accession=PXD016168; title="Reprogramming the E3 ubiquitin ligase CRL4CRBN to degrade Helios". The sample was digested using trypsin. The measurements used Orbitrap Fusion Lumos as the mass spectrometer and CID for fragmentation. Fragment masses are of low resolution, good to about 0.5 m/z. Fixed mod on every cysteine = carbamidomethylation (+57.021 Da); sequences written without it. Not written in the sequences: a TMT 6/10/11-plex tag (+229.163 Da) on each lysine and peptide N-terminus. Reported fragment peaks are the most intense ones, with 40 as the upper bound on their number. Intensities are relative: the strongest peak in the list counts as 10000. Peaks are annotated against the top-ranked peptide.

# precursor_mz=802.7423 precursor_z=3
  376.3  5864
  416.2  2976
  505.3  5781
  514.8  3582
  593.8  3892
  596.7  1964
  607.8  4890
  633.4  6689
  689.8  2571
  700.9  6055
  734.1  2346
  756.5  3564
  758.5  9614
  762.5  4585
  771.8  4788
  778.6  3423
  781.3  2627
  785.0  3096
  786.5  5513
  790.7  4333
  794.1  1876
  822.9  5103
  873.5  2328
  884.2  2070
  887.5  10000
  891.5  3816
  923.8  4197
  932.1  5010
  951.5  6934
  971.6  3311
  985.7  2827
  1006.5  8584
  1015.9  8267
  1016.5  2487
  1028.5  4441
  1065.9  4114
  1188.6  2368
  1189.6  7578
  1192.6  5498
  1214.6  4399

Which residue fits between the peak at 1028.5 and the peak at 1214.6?
Spacing 186.1 -> tryptophan (W), residue mass 186.1.

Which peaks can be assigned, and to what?
| m/z | ion |
|---|---|
| 376.3 | y1 +K |
| 505.3 | y2 +E |
| 633.4 | y3 +Q |
| 762.5 | y4 +E |
| 891.5 | y5 +E |
| 1006.5 | y6 +D |
| 1192.6 | y7 +W |
| 596.7 | y7²⁺ |
| 689.8 | y8²⁺ +W |
| 756.5 | b4 |
| 971.6 | b6 +SQ |
| 1028.5 | b7 +G |
| 514.8 | b7²⁺ |
| 1214.6 | b8 +W |
| 607.8 | b8²⁺ |
| 700.9 | b9²⁺ +W |
| 758.5 | b10²⁺ +D |
| 822.9 | b11²⁺ +E |
| 887.5 | b12²⁺ +E |
| 951.5 | b13²⁺ +Q |
| 1015.9 | b14²⁺ +E |
| 873.5 | y12-H2O²⁺ or y5-H2O |

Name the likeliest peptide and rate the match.
1) HYLLSQGWWDEEQEK | 0.99

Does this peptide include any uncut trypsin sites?
None were missed.

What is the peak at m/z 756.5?
Peak at m/z 756.5, assigned b4: the first 4 residues (HYLL), charge 1+.